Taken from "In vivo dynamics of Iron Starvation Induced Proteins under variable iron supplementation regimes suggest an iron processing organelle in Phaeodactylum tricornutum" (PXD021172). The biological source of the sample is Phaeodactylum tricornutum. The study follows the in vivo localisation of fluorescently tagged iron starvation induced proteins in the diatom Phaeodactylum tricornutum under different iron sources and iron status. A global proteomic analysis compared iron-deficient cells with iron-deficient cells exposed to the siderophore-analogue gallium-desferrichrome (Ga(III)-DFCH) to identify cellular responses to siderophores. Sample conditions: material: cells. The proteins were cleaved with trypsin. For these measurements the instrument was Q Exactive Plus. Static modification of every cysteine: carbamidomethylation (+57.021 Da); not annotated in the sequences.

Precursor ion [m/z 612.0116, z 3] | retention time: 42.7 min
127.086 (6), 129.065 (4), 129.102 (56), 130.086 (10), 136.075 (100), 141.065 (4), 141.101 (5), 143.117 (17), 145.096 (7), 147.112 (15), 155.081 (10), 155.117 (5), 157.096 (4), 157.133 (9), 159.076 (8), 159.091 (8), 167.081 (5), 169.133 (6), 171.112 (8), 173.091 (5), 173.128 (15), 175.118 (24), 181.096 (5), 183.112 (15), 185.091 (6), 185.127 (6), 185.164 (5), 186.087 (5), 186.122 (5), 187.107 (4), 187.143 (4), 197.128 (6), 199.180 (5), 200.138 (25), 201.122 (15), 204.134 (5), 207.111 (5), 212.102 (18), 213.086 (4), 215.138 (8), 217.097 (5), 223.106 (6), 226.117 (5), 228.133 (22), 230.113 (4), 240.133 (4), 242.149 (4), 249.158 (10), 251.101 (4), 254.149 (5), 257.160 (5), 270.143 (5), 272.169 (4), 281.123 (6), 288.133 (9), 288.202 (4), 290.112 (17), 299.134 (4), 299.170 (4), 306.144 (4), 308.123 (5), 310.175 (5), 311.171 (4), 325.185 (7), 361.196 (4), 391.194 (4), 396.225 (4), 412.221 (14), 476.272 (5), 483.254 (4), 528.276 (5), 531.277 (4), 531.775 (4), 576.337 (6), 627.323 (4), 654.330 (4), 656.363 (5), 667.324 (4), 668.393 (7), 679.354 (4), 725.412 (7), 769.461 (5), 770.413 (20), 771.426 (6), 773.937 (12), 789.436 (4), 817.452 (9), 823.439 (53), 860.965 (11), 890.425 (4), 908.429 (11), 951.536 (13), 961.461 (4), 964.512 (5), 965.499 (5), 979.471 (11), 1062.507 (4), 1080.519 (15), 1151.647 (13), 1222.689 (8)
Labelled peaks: 175.118: y1 | 288.202: y2 | 627.323: y5 | 823.439: y7 | 412.221: y7++ | 951.536: y8 | 476.272: y8++ | 1151.647: y10 | 576.337: y10++ | 1222.689: y11 | 668.393: y12++ | 725.412: y13++ | 773.937: y14++ | 817.452: y15++ | 860.965: y16++ | 201.122: b2 | 770.413: b8 | 183.112: b2-H2O | 270.143: b3-H2O | 173.128: a2 | 281.123: SPN-H2O internal | 299.134: SPN internal | 299.170: NLA internal | 325.185: PNL internal | 396.225: PNLA internal | 483.254: PNLAS internal
What it could be:
#1 ISSPNLASLKPVH(ox)EGIR, 70%
#2 anything else, 30%
Observed mass: 1833.013 Da